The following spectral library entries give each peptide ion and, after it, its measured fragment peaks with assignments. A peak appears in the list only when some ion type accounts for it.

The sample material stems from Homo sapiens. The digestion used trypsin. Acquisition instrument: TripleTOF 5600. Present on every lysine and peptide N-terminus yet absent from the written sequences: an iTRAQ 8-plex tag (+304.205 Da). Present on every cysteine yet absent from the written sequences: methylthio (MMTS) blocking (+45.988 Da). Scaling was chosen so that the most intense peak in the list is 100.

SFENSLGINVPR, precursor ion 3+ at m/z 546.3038
255.15/16 y2-NH3+
272.17/13 y2+
285.16/15 int GIN
305.21/15 tag ion
392.24/14 b1+
419.25/42 y8-H2O++
485.28/22 y4+
539.31/13 b2+
598.37/10 y5+
655.38/100 y6+
668.36/20 b3+
768.47/13 y7+
851.42/14 b5-H2O+
869.44/11 b5+
Certainty: 99%

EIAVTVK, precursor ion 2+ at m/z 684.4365
406.26/3 a1+
434.26/21 b1+
451.32/24 y1+
519.35/5 a2+
547.34/10 b2+
550.39/7 y2+
618.37/18 b3+
651.42/6 y3+
750.49/4 y4+
800.49/7 b5-H2O+
818.49/5 b5+
1367.86/100 parent+
Certainty: 95%

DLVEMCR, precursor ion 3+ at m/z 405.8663
158.09/16 y1-NH3+
175.12/21 y1+
305.21/14 tag ion
307.09/12 y2-NH3+
324.12/25 y2+
420.24/100 b1+
455.16/19 y3+
505.33/11 a2+
533.32/69 b2+
566.19/7 y4-H2O+
584.20/63 y4+
683.27/11 y5+
Certainty: 99%

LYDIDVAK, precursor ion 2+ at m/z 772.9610
136.08/5 Imm-Y
305.21/8 tag ion
390.31/7 a1+
418.30/32 b1+
451.32/16 y1+
522.36/7 y2+
581.36/4 b2+
621.43/5 y3+
696.39/21 b3+
736.44/3 y4+
924.50/11 b5+
1544.92/100 parent+
Certainty: 99%

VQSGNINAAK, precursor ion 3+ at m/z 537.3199
158.09/7 int NA-CO
186.09/7 int NA
200.14/12 int NI-CO
228.13/13 int NI
259.10/9 int SGN
305.21/26 tag ion
376.28/12 a1+
404.28/100 b1+
451.32/66 y1+
522.35/56 y2+
532.34/42 b2+
593.39/19 y3+
601.36/8 b3-H2O+
619.37/8 b3+
676.39/13 b4+
707.43/27 y4+
762.44/5 a5+
790.44/93 b5+
903.52/11 b6+
1088.60/6 b8+
Certainty: 99%